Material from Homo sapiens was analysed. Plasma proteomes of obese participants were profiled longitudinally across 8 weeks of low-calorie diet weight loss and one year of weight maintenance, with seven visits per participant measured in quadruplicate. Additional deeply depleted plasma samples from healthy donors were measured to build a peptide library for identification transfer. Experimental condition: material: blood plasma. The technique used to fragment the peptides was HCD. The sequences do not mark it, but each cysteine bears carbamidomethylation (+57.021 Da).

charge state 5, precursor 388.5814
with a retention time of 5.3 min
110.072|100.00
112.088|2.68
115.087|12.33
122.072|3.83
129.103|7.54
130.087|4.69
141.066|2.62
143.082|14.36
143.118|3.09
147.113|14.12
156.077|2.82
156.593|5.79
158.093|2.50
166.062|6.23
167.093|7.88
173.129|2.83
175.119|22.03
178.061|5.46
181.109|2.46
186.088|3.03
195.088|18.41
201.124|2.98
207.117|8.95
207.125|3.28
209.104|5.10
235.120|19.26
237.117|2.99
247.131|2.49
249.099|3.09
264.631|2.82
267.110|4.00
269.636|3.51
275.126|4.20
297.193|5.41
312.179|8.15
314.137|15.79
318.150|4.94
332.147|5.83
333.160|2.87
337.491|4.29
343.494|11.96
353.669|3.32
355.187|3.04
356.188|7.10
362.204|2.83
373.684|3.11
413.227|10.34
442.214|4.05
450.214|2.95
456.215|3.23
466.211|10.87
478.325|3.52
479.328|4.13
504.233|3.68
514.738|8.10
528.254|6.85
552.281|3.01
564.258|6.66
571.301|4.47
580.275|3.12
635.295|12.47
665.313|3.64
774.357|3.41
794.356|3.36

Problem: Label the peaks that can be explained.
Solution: imm(H) at 110.072, imm(R-NH3) at 112.088, y2(2+) at 156.593, y1-NH3 at 158.093, a2 at 167.093, y1 at 175.119, int HA-CO at 181.109, b2 at 195.088, y3(2+) at 207.117, int HP-CO at 207.125, int HA at 209.104, int HP at 235.120, int HH-CO at 247.131, int HE-H2O at 249.099, y4(2+) at 264.631, int HE at 267.110, int HH at 275.126, y2 at 312.179, b3-H2O at 314.137, b3 at 332.147, y5(2+) at 333.160, y8(3+) at 343.494, y3 at 413.227, b8(2+) at 456.215, y7(2+) at 466.211, y12(3+) at 504.233, y8(2+) at 514.738, y4 at 528.254, b10-H2O(2+) at 564.258, int PHAHH at 580.275, y5 at 665.313, b7 at 774.357, y6 at 794.356

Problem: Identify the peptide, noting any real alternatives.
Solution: GHHPHAHHPHEHDTHR
Certainty: high